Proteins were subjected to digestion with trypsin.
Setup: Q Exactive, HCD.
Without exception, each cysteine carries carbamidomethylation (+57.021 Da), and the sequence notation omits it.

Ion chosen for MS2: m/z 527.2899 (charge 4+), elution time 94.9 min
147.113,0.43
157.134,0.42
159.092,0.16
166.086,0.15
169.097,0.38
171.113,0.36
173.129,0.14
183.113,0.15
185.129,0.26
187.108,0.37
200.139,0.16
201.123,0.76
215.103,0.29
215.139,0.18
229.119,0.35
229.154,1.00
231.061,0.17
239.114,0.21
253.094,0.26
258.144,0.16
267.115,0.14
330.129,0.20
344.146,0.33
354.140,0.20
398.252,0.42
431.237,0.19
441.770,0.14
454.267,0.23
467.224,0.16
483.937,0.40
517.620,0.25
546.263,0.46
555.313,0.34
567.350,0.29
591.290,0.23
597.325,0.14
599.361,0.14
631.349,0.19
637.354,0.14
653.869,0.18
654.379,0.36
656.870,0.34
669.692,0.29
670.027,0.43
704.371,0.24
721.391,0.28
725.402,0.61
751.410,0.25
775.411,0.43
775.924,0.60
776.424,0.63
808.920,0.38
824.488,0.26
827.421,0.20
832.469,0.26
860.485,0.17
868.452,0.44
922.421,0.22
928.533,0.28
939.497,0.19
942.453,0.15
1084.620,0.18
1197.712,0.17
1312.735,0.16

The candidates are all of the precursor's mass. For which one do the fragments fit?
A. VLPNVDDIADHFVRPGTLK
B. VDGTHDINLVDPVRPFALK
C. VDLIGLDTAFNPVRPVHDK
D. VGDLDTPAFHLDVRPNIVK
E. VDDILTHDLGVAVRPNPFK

VDDILTHDLGVAVRPNPFK, labeled E. b and y ions matched in the spectrum: 2 for A, 4 for B, 5 for C, 2 for D and 17 for E.

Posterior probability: 0.99
What each peak is: 776.424 -> y14²⁺ isotope, 725.402 -> y13²⁺, 775.924 -> y14²⁺, 147.113 -> y1, 670.027 -> y18³⁺ isotope, 483.937 -> y13³⁺, 187.108 -> a2, 555.313 -> y15³⁺, 656.870 -> y12²⁺, 344.146 -> internal-DDI, 215.103 -> b2, 669.692 -> y18³⁺, 928.533 -> y8, 832.469 -> y15²⁺, 517.620 -> y14³⁺, 354.140 -> internal-THD, 330.129 -> b3, 631.349 -> y17³⁺, 1084.620 -> y10, 1197.712 -> y11, 1312.735 -> y12, 467.224 -> internal-LTHD, 599.361 -> y11²⁺